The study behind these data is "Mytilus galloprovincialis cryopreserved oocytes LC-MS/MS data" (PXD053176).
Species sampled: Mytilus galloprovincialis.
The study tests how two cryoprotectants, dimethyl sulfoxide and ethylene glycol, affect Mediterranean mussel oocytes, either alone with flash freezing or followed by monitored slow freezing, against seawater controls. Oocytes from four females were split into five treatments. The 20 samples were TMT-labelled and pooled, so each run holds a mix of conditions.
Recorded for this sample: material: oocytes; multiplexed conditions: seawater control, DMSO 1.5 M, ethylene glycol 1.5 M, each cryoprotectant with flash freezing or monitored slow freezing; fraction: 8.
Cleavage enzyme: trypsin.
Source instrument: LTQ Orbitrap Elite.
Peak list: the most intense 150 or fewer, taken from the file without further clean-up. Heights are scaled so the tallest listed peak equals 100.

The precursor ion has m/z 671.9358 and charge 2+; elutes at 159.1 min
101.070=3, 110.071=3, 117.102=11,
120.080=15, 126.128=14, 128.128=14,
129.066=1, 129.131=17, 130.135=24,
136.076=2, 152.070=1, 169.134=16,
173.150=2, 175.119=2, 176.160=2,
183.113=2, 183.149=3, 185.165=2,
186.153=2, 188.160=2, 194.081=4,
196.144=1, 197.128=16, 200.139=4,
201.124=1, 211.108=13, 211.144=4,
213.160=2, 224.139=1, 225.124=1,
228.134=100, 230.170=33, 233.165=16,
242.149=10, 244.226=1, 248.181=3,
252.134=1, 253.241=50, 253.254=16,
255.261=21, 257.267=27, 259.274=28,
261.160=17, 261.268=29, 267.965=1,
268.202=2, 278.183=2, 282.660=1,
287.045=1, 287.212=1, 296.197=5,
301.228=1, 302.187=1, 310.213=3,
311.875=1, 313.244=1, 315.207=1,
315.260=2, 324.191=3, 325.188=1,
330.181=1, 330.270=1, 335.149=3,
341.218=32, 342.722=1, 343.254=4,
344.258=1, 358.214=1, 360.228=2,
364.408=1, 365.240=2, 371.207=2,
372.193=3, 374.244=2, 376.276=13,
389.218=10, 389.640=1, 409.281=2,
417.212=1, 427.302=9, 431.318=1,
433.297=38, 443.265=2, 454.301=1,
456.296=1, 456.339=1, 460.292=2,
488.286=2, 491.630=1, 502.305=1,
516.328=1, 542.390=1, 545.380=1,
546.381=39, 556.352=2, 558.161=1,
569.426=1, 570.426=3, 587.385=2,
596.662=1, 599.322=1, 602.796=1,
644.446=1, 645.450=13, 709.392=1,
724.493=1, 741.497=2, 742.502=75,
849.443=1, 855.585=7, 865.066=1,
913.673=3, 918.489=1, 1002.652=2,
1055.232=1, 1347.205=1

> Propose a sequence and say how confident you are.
{"VQLFLPVLGK(tmt)": "99%"}

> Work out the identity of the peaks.
101.07 = Imm-Q | 120.08 = Imm-F | 126.13 = reporter | 128.13 = reporter | 129.13 = reporter | 130.14 = reporter | 169.13 = internal PV-CO | 183.15 = internal LP-CO | 185.17 = internal VL-CO | 197.13 = internal PV | 200.14 = a_2+ | 211.11 = b_2-NH3+ | 211.14 = internal LP | 213.16 = internal VL | 228.13 = b_2+ | 230.17 = cleaved tag | 233.17 = internal LF-CO | 242.15 = internal QL | 261.16 = internal LF | 310.21 = internal LPV | 324.19 = b_3-NH3+ | 341.22 = b_3+ | 358.21 = internal FLP | 374.24 = internal LFL | 376.28 = y_1+ | 389.22 = internal QLF | 433.30 = y_2+ | 460.29 = a_4+ | 488.29 = b_4+ | 502.31 = internal QLFL | 546.38 = y_3+ | 645.45 = y_4+ | 742.50 = y_5+ | 855.59 = y_6+ | 1002.65 = y_7+

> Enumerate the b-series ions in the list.
b2, b3 and b4.

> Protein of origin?
VWFD domain-containing protein (MGAL_10B075027, A0A8B6DL53), residues 391 to 400.